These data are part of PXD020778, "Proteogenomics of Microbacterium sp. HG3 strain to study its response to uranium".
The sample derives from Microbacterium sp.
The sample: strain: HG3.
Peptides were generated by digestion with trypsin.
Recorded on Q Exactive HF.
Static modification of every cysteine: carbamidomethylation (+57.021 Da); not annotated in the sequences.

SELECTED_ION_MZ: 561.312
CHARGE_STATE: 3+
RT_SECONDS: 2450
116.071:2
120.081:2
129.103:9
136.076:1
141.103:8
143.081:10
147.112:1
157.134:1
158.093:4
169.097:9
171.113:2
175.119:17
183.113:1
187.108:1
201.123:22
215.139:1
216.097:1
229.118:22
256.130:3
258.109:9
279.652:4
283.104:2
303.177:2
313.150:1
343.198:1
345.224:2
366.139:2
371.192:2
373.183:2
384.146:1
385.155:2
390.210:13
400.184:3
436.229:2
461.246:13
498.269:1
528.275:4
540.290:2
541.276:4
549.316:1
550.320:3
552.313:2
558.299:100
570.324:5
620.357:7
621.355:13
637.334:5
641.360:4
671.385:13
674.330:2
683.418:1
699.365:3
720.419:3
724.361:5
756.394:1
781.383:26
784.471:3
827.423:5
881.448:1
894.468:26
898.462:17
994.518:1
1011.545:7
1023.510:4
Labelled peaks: int. PA-CO (141.10), b2 (143.08), y1-NH3 (158.09), int. PA (169.10), y1 (175.12), int. DL-CO (201.12), int. ASG (216.10), int. DL (229.12), int. PAS (256.13), b3 (258.11), y6++ (279.65), y3 (303.18), int. PASG (313.15), a4 (343.20), b4 (371.19), y4-NH3 (373.18), y4 (390.21), int. AEQA (400.18), y5 (461.25), y6-H2O (540.29), y6-NH3 (541.28), b6-H2O (552.31), y6 (558.30), b6 (570.32), y7 (671.39), b7 (699.37), y8 (784.47), b8 (827.42), b9 (898.46), b10-NH3 (994.52), b10 (1011.55)
Candidate sequences: {"AADLKAEQALLPASGAR": "very strong, 99%"}
Modifications: none
Bond coverage: 13 of 16
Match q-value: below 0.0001